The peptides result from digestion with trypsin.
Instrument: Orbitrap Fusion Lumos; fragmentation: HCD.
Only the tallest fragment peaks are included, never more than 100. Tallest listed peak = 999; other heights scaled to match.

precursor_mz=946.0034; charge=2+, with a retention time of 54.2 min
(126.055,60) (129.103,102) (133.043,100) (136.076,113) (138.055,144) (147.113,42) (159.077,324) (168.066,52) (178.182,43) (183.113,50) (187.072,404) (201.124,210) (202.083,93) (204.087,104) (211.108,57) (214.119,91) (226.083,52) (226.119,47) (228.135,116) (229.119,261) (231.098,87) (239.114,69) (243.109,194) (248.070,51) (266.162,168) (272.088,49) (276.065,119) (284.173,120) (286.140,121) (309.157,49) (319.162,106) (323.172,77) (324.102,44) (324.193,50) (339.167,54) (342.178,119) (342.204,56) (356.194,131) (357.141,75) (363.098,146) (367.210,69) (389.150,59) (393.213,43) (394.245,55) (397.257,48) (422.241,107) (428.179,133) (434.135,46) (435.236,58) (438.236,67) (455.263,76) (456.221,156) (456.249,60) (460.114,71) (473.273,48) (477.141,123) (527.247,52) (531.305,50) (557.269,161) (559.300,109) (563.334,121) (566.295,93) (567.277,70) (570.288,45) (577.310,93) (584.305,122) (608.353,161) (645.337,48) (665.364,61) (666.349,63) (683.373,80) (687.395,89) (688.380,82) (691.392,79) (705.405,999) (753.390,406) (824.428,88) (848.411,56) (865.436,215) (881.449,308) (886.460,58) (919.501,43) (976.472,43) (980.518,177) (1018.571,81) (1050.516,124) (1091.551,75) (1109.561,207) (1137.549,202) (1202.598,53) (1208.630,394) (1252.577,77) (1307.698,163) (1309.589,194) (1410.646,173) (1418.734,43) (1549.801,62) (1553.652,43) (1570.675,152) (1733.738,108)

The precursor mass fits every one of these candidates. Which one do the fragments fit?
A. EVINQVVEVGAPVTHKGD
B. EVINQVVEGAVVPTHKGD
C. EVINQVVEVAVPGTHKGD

It is A, EVINQVVEVGAPVTHKGD. Looking at matched b and y ions, we get 16 for A, 14 for B and 14 for C.

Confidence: firm, 99%
Marked peaks: [(201.12, "a2"), (211.11, "b2-H2O"), (226.12, "int(GAP)"), (228.14, "int(VGA)"), (229.12, "b2"), (286.14, "int(EVG)"), (319.16, "y3"), (324.19, "b3-H2O"), (342.18, "int(NQV)"), (342.20, "b3"), (356.19, "int(INQ)"), (367.21, "int(THK)"), (435.24, "int(PVTH)"), (438.24, "b4-H2O"), (455.26, "int(VINQ)"), (456.22, "y4"), (456.25, "b4"), (557.27, "y5"), (563.33, "int(PVTHK)"), (566.30, "b5-H2O"), (567.28, "b5-NH3"), (584.31, "b5"), (665.36, "b6-H2O"), (666.35, "b6-NH3"), (683.37, "b6"), (753.39, "y7"), (824.43, "y8"), (881.45, "y9"), (980.52, "y10"), (1091.55, "y11-H2O"), (1109.56, "y11"), (1208.63, "y12"), (1307.70, "y13"), (1549.80, "y15")]